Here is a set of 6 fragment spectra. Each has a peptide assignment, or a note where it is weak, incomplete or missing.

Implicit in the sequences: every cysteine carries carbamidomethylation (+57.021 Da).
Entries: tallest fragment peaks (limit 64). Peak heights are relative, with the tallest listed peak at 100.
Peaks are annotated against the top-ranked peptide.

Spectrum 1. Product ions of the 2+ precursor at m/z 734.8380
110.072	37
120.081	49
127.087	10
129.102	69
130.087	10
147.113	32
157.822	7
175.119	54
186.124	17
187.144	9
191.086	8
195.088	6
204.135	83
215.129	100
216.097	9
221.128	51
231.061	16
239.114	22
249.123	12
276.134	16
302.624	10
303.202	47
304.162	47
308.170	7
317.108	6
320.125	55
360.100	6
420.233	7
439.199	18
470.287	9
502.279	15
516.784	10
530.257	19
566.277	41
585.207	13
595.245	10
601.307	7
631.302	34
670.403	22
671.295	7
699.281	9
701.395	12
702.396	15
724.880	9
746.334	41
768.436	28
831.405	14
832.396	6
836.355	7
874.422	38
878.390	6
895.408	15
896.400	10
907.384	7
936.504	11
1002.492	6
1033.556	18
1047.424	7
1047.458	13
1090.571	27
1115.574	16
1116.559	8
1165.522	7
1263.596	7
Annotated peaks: {"y1": 175.119, "y2": 304.162, "y4": 530.257, "y5": 631.302, "y6": 746.334, "y7": 874.422, "y8": 1002.492, "b3": 320.125, "b5": 595.245, "b10": 1165.522, "y9-H2O(2+)": 566.277, "immonium F": 120.081}
Candidate: FGDFQKDTPEER
Confidence: almost certain
Bond coverage: 8 of 11; Organism: Brachypodium distachyon; Residues the ladder does not order: F1-D3, P9-E10

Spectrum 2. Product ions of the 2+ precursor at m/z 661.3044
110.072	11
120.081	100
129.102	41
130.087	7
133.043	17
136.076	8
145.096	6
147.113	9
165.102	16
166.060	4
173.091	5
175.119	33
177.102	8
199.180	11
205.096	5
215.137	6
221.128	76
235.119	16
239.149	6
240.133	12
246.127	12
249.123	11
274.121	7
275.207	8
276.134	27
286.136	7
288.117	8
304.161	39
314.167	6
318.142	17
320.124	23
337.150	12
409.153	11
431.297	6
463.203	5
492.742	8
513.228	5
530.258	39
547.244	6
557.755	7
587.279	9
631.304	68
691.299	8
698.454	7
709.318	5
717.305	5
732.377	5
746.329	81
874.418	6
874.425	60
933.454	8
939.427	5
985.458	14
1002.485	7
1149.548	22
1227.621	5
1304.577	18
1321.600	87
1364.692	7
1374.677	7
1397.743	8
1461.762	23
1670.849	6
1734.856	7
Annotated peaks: {"y1": 175.119, "y2": 304.161, "y4": 530.258, "y5": 631.304, "y6": 746.329, "y7": 874.425, "y8": 1002.485, "y9": 1149.548, "b3": 320.124, "b6": 691.299, "y4-NH3": 513.228, "y8-NH3": 985.458, "y8-H2O(2+)": 492.742, "b6-H2O(2+)": 337.150, "precursor": 1321.600, "FQ internal": 276.134, "immonium F": 120.081}
Candidate: GDFQKDTPEER
Confidence: almost certain
Bond coverage: 8 of 10; Organism: Brachypodium distachyon; Residues the ladder does not order: G1-D2, P8-E9

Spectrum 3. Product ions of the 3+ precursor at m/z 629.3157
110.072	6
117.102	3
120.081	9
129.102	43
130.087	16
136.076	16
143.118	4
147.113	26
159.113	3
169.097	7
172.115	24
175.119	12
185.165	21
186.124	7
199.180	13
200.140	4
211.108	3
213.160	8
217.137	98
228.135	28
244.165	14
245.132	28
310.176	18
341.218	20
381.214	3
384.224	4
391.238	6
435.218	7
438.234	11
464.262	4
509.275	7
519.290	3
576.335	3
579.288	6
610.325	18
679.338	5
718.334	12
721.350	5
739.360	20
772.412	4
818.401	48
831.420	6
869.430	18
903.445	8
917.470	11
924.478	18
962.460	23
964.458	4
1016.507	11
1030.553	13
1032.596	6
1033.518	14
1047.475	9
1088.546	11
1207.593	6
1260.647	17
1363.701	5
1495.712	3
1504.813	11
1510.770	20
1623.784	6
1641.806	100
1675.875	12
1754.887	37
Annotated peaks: {"y1": 147.113, "y2": 310.176, "y3": 381.214, "y4": 438.234, "y5": 509.275, "y6": 610.325, "y7": 739.360, "y9": 924.478, "y12": 1207.593, "y13": 1363.701, "y14": 1510.770, "y15": 1641.806, "y16": 1754.887, "b2": 245.132, "b5": 679.338, "b8": 962.460, "y1-H2O": 129.102, "y1-NH3": 130.087, "y4-NH3(2+)": 211.108, "y7-H2O": 721.350, "y15-H2O": 1623.784, "y16-NH3(2+)": 869.430, "a2": 217.137, "PA internal": 169.097, "GK internal": 186.124, "MFR internal": 435.218, "immonium F": 120.081, "immonium Y": 136.076}
Candidate: MLMFRPADGKETAGAYK
Confidence: almost certain
Bond coverage: 13 of 16; Organism: Brachypodium distachyon; Residues the ladder does not order: P6-D8, G9-K10

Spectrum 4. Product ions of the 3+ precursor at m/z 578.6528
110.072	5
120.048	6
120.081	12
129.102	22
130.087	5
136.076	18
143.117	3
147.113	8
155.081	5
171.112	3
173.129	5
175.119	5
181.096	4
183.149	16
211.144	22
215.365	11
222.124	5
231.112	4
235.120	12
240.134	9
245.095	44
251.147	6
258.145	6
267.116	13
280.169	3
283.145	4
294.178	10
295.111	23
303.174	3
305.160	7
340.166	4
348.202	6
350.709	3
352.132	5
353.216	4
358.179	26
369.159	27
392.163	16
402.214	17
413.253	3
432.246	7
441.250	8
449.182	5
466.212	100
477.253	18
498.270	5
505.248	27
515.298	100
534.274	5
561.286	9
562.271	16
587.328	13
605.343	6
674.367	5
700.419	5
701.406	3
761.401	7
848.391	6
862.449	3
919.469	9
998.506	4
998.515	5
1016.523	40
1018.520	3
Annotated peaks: {"y1": 147.113, "y4": 432.246, "y5": 561.286, "y6": 674.367, "y7": 761.401, "y8": 862.449, "y9": 919.469, "y10": 1016.523, "b2": 258.145, "b5": 605.343, "b5(2+)": 303.174, "b11(2+)": 587.328, "y1-H2O": 129.102, "y1-NH3": 130.087, "y10-H2O": 998.515, "b2-H2O": 240.134, "b3-H2O": 353.216, "b6-H2O": 700.419, "b6-H2O(2+)": 350.709, "immonium H": 110.072}
Candidate: Q(+0.98)KLPHLPGTSIEGVEK
Confidence: more likely than not

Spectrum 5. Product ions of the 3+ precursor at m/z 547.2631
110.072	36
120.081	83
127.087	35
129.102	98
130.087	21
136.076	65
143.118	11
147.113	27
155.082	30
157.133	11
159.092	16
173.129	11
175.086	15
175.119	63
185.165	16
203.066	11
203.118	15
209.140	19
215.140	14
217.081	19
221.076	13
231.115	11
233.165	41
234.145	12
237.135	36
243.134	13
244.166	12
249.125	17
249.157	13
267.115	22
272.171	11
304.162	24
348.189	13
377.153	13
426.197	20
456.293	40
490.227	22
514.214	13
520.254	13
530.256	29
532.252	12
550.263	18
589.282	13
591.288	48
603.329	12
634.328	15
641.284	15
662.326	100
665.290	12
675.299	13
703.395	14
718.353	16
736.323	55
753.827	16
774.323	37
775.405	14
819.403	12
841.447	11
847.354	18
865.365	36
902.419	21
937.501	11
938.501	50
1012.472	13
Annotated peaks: {"y1": 147.113, "y2": 234.145, "y3": 348.189, "y4": 550.263, "y5": 665.290, "y6": 736.323, "y7": 865.365, "y11(2+)": 589.282, "b2": 237.135, "b5": 520.254, "b6": 591.288, "b7": 662.326, "b8": 775.405, "y1-H2O": 129.102, "y1-NH3": 130.087, "y4-H2O": 532.252, "y7-H2O": 847.354, "a2": 209.140, "a7": 634.328, "PEGAA internal": 426.197, "immonium H": 110.072, "immonium W": 159.092}
Candidate: HVPEGAALEADW(+15.99)NSK
Confidence: highly likely
Bond coverage: 12 of 14; Organism: Brachypodium distachyon; Residues the ladder does not order: H1-V2, P3-E4

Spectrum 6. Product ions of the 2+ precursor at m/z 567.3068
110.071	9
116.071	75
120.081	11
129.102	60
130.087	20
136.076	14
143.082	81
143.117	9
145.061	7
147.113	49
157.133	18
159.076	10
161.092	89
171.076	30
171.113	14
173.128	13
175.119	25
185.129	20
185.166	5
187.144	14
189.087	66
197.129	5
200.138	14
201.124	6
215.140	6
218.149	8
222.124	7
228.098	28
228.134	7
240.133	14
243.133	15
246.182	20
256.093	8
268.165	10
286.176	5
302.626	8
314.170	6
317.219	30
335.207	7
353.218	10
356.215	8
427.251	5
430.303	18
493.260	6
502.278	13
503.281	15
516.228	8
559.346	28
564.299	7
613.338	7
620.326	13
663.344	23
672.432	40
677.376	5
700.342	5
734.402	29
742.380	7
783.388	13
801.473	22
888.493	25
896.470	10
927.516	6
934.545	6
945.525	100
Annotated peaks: {"y1": 147.113, "y2": 246.182, "y3": 317.219, "y4": 430.303, "y5": 559.346, "y6": 672.432, "y7": 801.473, "y9": 945.525, "b2": 189.087, "y1-H2O": 129.102, "y1-NH3": 130.087, "y9-H2O": 927.516, "b2-H2O": 171.076, "b3-H2O": 228.098, "a2": 161.092, "AV-CO internal": 143.117, "GS internal": 145.061, "IA-CO internal": 157.133, "TG internal": 159.076, "AV internal": 171.113, "IA internal": 185.129, "EL-CO internal": 215.140, "EL internal": 243.133, "EIA internal": 314.170}
Candidate: STGSELEIAVK
Confidence: almost certain
Bond coverage: 8 of 10; Organism: Brachypodium distachyon; Residues the ladder does not order: S1-T2, G3-S4

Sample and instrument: The sample was prepared from Brachypodium distachyon. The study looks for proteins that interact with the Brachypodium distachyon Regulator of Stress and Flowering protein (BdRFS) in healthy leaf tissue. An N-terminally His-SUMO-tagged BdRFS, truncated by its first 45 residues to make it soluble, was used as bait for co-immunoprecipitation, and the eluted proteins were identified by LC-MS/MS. The digestion used trypsin. MS instrument: Q Exactive HF. The peak lists were processed by MaxQuant, which moves fragments of known charge to their 1+ m/z.